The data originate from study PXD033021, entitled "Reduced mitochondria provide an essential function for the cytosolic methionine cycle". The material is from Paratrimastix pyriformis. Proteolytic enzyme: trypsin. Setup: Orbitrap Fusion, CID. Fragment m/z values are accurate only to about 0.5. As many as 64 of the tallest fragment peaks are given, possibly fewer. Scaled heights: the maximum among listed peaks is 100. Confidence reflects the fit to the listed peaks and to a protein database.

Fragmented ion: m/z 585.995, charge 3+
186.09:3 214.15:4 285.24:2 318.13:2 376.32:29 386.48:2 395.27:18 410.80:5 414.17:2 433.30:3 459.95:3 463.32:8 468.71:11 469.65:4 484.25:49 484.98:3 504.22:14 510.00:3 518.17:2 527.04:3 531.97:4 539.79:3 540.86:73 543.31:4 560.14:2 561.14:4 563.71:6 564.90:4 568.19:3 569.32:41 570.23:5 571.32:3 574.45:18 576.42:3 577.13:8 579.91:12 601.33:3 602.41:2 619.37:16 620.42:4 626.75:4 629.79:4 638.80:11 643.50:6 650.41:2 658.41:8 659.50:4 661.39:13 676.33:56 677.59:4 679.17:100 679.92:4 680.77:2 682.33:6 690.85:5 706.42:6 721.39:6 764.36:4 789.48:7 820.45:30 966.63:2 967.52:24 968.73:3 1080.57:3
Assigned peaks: y1 at 376.32 | y5(2+) at 395.27 | b6(2+) at 410.80 | y6(2+) at 468.71 | b7(2+) at 484.25 | y2 at 504.22 | b8(2+) at 540.86 | b9(2+) at 569.32 | b4 at 574.45 | p-H2O(3+) at 579.91 | y3-H2O at 601.33 | y3 at 619.37 | y3 13C at 620.42 | y4-H2O at 658.41 | y4-H2O 13C at 659.50 | y4 at 676.33 | b11(2+) at 690.85 | b5 at 721.39 | y5 at 789.48 | b6 at 820.45 | b7 at 967.52 | b8 at 1080.57
Best candidate: [+229.1629]-AASDFVFLGDQK[+229.1629]
Assignment confidence: 99%
Modified residues: a TMT 6/10/11-plex tag on the N-terminus and a TMT 6/10/11-plex tag on K12 | Formula: C75[13C]8H128N16[15N]2O23 | Calculated mass: 1754.9609 Da | Explained intensity: 62% | Bond coverage: 8 of 11 | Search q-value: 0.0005 | Source protein: Signal recognition particle receptor subunit beta (PAPYR_1395, A0ABQ8USW6) | Location: 214-225 | Protein's organism: Paratrimastix pyriformis | Observed mass: 1754.963 Da | Residues the ladder does not order: A1-D4